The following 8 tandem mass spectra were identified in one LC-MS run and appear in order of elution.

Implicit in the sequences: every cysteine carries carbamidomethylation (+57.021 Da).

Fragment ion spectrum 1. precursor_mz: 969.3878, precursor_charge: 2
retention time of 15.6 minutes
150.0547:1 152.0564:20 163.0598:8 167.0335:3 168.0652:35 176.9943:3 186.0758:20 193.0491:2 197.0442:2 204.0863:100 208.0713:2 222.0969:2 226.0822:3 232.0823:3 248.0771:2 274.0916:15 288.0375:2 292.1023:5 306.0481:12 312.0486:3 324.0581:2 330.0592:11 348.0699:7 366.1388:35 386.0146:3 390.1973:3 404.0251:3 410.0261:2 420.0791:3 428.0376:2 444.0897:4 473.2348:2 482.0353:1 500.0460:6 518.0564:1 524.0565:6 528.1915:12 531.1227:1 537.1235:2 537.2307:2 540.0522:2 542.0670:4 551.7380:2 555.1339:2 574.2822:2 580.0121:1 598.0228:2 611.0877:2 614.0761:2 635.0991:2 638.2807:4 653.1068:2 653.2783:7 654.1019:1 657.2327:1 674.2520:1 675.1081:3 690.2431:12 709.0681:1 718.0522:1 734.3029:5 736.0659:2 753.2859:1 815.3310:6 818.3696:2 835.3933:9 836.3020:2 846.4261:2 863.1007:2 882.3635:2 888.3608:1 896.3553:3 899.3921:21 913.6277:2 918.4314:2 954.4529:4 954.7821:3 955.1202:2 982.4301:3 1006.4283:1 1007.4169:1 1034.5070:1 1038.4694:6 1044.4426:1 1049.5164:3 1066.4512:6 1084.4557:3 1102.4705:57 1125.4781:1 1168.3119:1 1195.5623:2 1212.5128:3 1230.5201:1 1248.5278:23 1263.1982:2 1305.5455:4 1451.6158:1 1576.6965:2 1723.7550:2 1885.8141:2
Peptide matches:
1. NFTM[Oxidation]NEK, glycosylated (about 1038 Da of glycan, composition uncertain) (90%)
Peaks accounted for: ox HexNAc-2H2O at 168.0652 | ox HexNAc-H2O at 186.0758 | ox HexNAc at 204.0863 | ox HexHexNAc at 366.1388 | y(3) at 390.1973 | y(4)-64 at 473.2348 | ox Hex2HexNAc at 528.1915 | y(4) at 537.2307 | Y1^2+ at 551.7380 | y(5)-64 at 574.2822 | y(5) at 638.2807 | Y2^2+ at 653.2783 | Y3^2+ at 734.3029 | b(6) at 753.2859 | Y4^2+ at 815.3310 | Y5^2+ at 896.3553 | Y0 at 899.3921 | Y1 at 1102.4705 | Y1+Fuc at 1248.5278 | Y2 at 1305.5455 | Y2+Fuc at 1451.6158

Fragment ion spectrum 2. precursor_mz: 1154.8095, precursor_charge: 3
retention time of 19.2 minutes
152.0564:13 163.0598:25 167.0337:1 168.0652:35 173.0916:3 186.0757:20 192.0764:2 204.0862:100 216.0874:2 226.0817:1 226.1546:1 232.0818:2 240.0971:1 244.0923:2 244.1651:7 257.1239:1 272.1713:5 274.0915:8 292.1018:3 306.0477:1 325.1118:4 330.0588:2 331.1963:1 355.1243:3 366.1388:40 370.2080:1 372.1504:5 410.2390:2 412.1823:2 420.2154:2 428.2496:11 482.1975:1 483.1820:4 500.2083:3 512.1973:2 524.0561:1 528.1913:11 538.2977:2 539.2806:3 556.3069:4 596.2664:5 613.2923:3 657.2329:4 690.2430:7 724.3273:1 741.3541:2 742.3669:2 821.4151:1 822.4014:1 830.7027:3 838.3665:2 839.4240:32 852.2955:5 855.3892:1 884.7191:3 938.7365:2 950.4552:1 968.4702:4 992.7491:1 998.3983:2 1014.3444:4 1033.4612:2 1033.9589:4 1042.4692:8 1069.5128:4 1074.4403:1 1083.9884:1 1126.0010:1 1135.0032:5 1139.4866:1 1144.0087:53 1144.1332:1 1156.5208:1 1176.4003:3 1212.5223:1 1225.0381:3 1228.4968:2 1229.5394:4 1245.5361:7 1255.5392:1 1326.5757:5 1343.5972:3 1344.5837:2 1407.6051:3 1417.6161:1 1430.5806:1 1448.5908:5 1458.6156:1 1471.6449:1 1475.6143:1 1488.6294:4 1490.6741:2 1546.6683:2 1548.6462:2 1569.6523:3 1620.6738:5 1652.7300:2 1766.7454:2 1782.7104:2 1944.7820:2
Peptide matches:
1. QDQQLQNCTEPGEQPSPK carrying about 1378 Da of N-glycan of unsettled composition (90%)
Peaks accounted for: ox HexNAc-2H2O at 168.0652 | ox HexNAc-H2O at 186.0757 | ox HexNAc at 204.0862 | b(2)-18 at 226.0817 | y(2)-18 at 226.1546 | b(2) at 244.0923 | y(2) at 244.1651 | int QQ at 257.1239 | y(3) at 331.1963 | b(3)-17 at 355.1243 | ox HexHexNAc at 366.1388 | int QQL at 370.2080 | b(3) at 372.1504 | y(4)-18 at 410.2390 | int PGEQ at 412.1823 | y(8)^2+ at 420.2154 | y(4) at 428.2496 | b(4)-18 at 482.1975 | b(4)-17 at 483.1820 | b(4) at 500.2083 | ox Hex2HexNAc at 528.1913 | y(5)-18 at 538.2977 | y(5)-17 at 539.2806 | y(5) at 556.3069 | b(5)-17 at 596.2664 | b(5) at 613.2923 | b(6)-17 at 724.3273 | b(6) at 741.3541 | y(7) at 742.3669 | y(8)-18 at 821.4151 | y(8)-17 at 822.4014 | Y2^3+ at 830.7027 | b(7)-17 at 838.3665 | y(8) at 839.4240 | b(7) at 855.3892 | Y3^3+ at 884.7191 | Y4^3+ at 938.7365 | y(9)-18 at 950.4552 | y(9) at 968.4702 | Y5^3+ at 992.7491 | b(8)-17 at 998.3983 | Y0^2+ at 1042.4692 | y(10) at 1069.5128 | Y1^2+ at 1144.0087 | y(11)-17 at 1212.5223 | b(10)-17 at 1228.4968 | y(11) at 1229.5394 | y(12) at 1343.5972 | Y4^2+ at 1407.6051 | y(13) at 1471.6449 | Y5^2+ at 1488.6294

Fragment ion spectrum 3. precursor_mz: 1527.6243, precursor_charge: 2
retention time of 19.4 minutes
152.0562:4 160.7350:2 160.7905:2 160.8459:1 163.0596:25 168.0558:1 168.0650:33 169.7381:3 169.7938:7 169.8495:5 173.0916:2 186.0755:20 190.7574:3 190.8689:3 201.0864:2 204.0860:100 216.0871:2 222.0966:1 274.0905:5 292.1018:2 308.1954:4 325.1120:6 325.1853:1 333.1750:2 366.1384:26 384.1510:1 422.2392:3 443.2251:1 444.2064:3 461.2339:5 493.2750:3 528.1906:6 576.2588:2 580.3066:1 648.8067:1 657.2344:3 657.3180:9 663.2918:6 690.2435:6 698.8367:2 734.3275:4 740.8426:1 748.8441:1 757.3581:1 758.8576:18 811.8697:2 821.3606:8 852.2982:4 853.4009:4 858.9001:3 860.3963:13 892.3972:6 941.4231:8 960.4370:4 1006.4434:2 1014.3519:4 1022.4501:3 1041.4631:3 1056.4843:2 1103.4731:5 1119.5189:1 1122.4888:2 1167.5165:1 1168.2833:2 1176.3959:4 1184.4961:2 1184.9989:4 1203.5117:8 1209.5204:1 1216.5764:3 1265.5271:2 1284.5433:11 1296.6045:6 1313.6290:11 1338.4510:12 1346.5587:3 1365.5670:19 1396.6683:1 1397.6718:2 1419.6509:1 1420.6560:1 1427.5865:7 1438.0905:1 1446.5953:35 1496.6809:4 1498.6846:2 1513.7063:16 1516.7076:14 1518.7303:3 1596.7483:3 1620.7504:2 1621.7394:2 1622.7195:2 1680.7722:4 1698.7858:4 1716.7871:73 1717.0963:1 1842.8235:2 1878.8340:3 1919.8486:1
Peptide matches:
1. AEPPLNASASDQGEK carrying about 1541 Da of N-glycan of unsettled composition (90%)
Peaks accounted for: ox HexNAc-2H2O at 168.0650 | a(2) at 173.0916 | ox HexNAc-H2O at 186.0755 | b(2) at 201.0864 | ox HexNAc at 204.0860 | int PPL at 308.1954 | int PLN at 325.1853 | y(3) at 333.1750 | ox HexHexNAc at 366.1384 | int PPLN at 422.2392 | y(4)-18 at 443.2251 | y(4)-17 at 444.2064 | y(4) at 461.2339 | int PPLNA at 493.2750 | ox Hex2HexNAc at 528.1906 | y(5) at 576.2588 | int PPLNAS at 580.3066 | y(13)-17^2+ at 648.8067 | y(13)^2+ at 657.3180 | y(6) at 663.2918 | y(7) at 734.3275 | Y0^2+ at 757.3581 | y(8) at 821.3606 | Y1^2+ at 858.9001 | y(9) at 892.3972 | Y2^2+ at 960.4370 | y(10) at 1006.4434 | Y3^2+ at 1041.4631 | y(11) at 1119.5189 | Y4^2+ at 1122.4888 | Y5^2+ at 1203.5117 | y(12) at 1216.5764 | y(13)-17 at 1296.6045 | y(13) at 1313.6290 | Y0 at 1513.7063 | Y1 at 1716.7871 | Y2 at 1919.8486

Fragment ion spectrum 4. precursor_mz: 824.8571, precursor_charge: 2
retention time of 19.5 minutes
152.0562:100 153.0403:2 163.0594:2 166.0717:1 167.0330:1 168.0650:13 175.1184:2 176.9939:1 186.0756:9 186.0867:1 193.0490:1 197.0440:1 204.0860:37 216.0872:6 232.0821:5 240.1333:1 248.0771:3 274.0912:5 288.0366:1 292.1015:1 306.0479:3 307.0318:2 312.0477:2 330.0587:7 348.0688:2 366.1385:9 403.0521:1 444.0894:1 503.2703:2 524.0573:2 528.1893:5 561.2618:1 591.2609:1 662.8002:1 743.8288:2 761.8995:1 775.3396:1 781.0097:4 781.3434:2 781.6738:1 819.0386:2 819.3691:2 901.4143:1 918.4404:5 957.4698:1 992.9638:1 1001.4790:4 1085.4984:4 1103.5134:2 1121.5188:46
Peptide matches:
1. NATEAAWR plus an N-glycan near 730 Da; its composition is open (90%)
Peaks accounted for: ox HexNAc-2H2O at 168.0650 | y(1) at 175.1184 | ox HexNAc-H2O at 186.0756 | b(2) at 186.0867 | ox HexNAc at 204.0860 | ox HexHexNAc at 366.1385 | y(4) at 503.2703 | ox Hex2HexNAc at 528.1893 | Y1^2+ at 561.2618 | Y2^2+ at 662.8002 | Y3^2+ at 743.8288 | Y0 at 918.4404 | Y1 at 1121.5188

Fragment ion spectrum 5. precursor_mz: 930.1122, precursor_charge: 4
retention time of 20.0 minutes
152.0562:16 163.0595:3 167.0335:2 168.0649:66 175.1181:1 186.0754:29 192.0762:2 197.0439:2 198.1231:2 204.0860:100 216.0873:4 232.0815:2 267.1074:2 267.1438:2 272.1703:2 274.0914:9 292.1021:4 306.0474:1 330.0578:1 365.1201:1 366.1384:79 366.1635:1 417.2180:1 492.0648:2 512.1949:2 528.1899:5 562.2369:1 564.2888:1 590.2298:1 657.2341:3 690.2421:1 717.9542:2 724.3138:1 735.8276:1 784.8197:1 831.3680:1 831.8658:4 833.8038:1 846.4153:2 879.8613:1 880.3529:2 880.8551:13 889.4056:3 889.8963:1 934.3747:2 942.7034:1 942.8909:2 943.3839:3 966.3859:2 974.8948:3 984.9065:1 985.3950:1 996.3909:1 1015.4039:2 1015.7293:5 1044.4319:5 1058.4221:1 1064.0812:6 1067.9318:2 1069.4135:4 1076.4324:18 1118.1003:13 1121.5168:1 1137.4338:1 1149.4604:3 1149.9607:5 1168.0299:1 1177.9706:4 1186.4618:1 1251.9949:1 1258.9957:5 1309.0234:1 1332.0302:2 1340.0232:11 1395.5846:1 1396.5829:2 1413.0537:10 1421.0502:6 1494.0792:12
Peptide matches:
1. HEEGHMLNCTCFGQGR carrying about 1785 Da of N-glycan of unsettled composition (90%)
Peaks accounted for: ox HexNAc-2H2O at 168.0649 | y(1) at 175.1181 | ox HexNAc-H2O at 186.0754 | ox HexNAc at 204.0860 | b(2) at 267.1074 | ox HexHexNAc at 366.1384 | y(4) at 417.2180 | ox Hex2HexNAc at 528.1899 | a(5) at 562.2369 | y(5) at 564.2888 | b(5) at 590.2298 | y(6) at 724.3138 | y(8) at 985.3950 | Y4^2+ at 1332.0302 | Y5^2+ at 1413.0537

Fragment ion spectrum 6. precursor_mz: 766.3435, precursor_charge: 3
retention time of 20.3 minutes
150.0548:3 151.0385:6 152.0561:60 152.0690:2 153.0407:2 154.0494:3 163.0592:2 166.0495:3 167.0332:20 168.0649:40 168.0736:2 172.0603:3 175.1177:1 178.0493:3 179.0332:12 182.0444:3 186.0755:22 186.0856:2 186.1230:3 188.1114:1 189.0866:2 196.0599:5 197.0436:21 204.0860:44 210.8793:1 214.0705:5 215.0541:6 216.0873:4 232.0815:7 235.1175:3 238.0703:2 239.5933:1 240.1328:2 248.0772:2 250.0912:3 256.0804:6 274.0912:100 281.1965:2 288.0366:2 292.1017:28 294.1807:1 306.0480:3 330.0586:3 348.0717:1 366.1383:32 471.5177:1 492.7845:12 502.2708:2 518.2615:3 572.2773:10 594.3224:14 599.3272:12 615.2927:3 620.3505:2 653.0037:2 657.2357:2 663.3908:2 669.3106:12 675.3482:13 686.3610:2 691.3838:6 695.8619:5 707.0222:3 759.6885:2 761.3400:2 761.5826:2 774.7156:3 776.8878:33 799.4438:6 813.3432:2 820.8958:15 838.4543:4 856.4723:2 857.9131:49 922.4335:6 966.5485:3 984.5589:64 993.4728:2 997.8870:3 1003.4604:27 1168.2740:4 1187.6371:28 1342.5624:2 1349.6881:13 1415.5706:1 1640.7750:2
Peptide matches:
1. GKLS[Glycan:O-HexNAc2Hex2NeuAc2]PHAFK (90%)
Peaks accounted for: ox HexNAc-2H2O at 168.0649 | ox HexNAc-H2O at 186.0755 | b(2) at 186.1230 | ox HexNAc at 204.0860 | int PH at 235.1175 | ox NeuAc-H2O at 274.0912 | b(3)-18 at 281.1965 | ox NeuAc at 292.1017 | y(2) at 294.1807 | ox HexHexNAc at 366.1383 | Y0^2+ at 492.7845 | y(4) at 502.2708 | Y1^2+ at 594.3224 | y(5) at 599.3272 | b(6) at 620.3505 | ox HexHexNAcNeuAc at 657.2357 | a(7) at 663.3908 | y(6) at 686.3610 | b(7) at 691.3838 | y(7) at 799.4438 | b(8) at 838.4543 | Y0 at 984.5589 | Y1 at 1187.6371

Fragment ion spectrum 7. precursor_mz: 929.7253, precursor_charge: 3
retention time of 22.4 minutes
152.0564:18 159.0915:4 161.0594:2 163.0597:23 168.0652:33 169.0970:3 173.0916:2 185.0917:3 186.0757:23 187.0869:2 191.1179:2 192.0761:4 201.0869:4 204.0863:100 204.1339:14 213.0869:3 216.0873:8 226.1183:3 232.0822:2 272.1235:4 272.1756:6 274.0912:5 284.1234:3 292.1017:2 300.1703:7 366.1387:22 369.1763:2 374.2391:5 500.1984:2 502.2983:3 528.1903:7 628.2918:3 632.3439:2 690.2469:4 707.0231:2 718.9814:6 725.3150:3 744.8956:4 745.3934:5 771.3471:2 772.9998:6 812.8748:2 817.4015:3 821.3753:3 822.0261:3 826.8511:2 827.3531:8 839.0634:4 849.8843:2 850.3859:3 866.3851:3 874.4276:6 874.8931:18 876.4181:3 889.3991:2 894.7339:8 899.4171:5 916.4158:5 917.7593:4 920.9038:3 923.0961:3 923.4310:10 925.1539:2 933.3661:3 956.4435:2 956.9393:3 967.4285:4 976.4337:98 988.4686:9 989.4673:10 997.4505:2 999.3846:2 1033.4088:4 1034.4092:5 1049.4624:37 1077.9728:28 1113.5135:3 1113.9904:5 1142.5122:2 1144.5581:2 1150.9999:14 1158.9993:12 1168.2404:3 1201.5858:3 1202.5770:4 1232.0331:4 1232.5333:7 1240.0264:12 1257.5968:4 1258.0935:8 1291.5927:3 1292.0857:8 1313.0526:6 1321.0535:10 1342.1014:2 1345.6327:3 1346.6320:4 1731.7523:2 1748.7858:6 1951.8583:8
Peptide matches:
1. LWSSLQTHCCSQNK, glycosylated (about 1038 Da of glycan, composition uncertain) (90%)
Peaks accounted for: Imm-W at 159.0915 | ox HexNAc-2H2O at 168.0652 | ox HexNAc-H2O at 186.0757 | ox HexNAc at 204.0863 | a(2) at 272.1756 | b(2) at 300.1703 | ox HexHexNAc at 366.1387 | ox Hex2HexNAc at 528.1903 | Y2^3+ at 718.9814 | y(12)^2+ at 725.3150 | Y3^3+ at 772.9998 | Y0^2+ at 874.8931 | y(7) at 933.3661 | Y1^2+ at 976.4337 | y(8) at 1034.4092 | Y1+Fuc^2+ at 1049.4624 | Y2^2+ at 1077.9728 | b(9) at 1113.5135 | Y2+Fuc^2+ at 1150.9999 | Y3^2+ at 1158.9993 | Y4^2+ at 1240.0264 | Y5^2+ at 1321.0535 | Y0 at 1748.7858 | Y1 at 1951.8583

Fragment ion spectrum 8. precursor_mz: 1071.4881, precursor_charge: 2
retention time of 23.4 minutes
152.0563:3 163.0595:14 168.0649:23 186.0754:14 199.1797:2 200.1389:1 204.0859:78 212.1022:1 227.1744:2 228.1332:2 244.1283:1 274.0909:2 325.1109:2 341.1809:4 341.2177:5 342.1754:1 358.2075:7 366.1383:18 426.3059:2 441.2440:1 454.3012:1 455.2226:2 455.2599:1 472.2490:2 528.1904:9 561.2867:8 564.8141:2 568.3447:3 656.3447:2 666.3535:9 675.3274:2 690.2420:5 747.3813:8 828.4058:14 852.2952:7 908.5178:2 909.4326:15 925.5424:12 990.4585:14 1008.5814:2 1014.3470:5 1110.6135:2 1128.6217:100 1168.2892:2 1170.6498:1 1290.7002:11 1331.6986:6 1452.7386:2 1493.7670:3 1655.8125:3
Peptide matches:
1. LLNINPN[Glycan:HexNAc2Hex5]K (90%)
Peaks accounted for: ox HexNAc-2H2O at 168.0649 | ox HexNAc-H2O at 186.0754 | a(2) at 199.1797 | int LN-28 at 200.1389 | ox HexNAc at 204.0859 | int NP at 212.1022 | b(2) at 227.1744 | int LN at 228.1332 | y(2)-17 at 244.1283 | y(3)-17 at 341.1809 | b(3) at 341.2177 | int NIN at 342.1754 | y(3) at 358.2075 | ox HexHexNAc at 366.1383 | a(4) at 426.3059 | b(4) at 454.3012 | y(4)-17 at 455.2226 | int LNIN at 455.2599 | y(4) at 472.2490 | ox Hex2HexNAc at 528.1904 | Y1^2+ at 564.8141 | b(5) at 568.3447 | Y2^2+ at 666.3535 | Y3^2+ at 747.3813 | Y4^2+ at 828.4058 | Y5^2+ at 909.4326 | Y0 at 925.5424 | Y1 at 1128.6217 | Y2 at 1331.6986 | Y3 at 1493.7670 | Y4 at 1655.8125

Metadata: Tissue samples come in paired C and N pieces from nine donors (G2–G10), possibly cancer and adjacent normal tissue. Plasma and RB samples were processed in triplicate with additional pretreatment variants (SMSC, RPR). Proteolysis: trypsin. Fragmentation was carried out by HCD.